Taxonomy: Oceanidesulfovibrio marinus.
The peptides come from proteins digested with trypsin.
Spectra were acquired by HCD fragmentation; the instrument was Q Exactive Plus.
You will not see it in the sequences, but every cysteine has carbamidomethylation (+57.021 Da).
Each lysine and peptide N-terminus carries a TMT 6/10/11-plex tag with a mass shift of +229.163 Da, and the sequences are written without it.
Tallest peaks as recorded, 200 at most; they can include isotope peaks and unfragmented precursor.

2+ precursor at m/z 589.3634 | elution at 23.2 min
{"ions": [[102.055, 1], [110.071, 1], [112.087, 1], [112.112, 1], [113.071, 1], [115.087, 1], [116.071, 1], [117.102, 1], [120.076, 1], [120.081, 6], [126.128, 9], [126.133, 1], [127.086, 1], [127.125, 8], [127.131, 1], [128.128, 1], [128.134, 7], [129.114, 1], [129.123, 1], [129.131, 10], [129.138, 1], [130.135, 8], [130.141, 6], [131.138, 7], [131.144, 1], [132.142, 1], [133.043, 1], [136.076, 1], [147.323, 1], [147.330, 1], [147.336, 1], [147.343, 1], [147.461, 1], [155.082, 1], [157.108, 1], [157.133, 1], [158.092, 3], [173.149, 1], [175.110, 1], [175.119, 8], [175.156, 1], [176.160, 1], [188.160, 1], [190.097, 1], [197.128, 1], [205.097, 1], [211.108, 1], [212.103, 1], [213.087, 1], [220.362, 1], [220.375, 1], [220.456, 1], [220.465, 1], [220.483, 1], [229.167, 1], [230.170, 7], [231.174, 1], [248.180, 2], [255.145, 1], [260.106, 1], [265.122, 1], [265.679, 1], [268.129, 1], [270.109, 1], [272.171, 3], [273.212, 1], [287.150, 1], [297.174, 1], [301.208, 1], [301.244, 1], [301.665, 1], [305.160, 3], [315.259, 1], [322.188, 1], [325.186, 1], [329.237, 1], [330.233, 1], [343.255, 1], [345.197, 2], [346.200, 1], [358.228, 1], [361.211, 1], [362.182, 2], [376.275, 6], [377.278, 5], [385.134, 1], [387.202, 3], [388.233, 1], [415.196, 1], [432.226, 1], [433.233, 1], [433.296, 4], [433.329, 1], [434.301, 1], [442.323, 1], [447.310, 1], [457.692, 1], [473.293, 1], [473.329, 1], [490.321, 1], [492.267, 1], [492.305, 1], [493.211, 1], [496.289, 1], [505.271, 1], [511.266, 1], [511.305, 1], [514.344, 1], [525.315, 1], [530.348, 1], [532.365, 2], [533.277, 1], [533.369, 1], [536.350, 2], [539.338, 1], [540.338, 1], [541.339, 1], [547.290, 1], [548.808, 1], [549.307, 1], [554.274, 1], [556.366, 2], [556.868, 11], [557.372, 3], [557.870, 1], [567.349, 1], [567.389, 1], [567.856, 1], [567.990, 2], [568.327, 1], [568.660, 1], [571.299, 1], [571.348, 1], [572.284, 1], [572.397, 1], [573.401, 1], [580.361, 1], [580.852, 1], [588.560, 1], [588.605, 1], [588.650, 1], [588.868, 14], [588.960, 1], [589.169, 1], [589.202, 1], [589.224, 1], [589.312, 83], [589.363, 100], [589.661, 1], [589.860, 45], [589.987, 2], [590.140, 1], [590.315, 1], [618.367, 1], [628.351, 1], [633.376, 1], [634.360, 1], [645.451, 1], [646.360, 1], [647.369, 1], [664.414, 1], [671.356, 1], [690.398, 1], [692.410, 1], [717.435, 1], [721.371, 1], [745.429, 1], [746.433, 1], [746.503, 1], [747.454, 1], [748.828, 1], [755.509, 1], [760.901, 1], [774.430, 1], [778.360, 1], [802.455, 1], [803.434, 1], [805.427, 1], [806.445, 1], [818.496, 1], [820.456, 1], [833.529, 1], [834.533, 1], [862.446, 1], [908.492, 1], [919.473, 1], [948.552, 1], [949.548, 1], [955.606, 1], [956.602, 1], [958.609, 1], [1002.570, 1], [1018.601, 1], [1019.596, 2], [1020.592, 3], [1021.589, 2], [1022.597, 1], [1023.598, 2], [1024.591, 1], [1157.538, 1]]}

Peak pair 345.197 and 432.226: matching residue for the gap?
The gap equals 87.029 and corresponds to serine (S), which has a residue mass of 87.032.

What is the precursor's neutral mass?
1176.712 Da, where the mass equals 2 times (m/z − 1.00728).

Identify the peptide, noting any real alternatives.
DSTLVGK
Probability: 99%

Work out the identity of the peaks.
  376.275 y1 +K
  433.296 y2 +G
  532.365 y3 +V
  645.451 y4 +L
  746.503 y5 +T
  833.529 y6 +S
  345.197 b1 +D
  432.226 b2 +S
  533.277 b3 +T
  646.360 b4 +L
  745.429 b5 +V
  802.455 b6 +G
  628.351 b4-H2O
  618.367 a4
  717.435 a5
  580.361 precursor-H2O^2+
  580.852 precursor-NH3^2+
  589.363 precursor^2+
  230.170 intact tag
  126.128 reporter
  126.133 reporter
  127.125 reporter
  127.131 reporter
  128.128 reporter
  128.134 reporter
  129.131 reporter
  129.138 reporter
  130.135 reporter
  130.141 reporter
  131.138 reporter
  131.144 reporter
  132.142 reporter 13C
  231.174 intact tag 13C
  346.200 b1 13C
  433.233 b2 13C
  434.301 y2 13C
  533.369 y3 13C
  589.860 precursor^2+ 13C
  647.369 b4 13C
  746.433 b5 13C
  834.533 y6 13C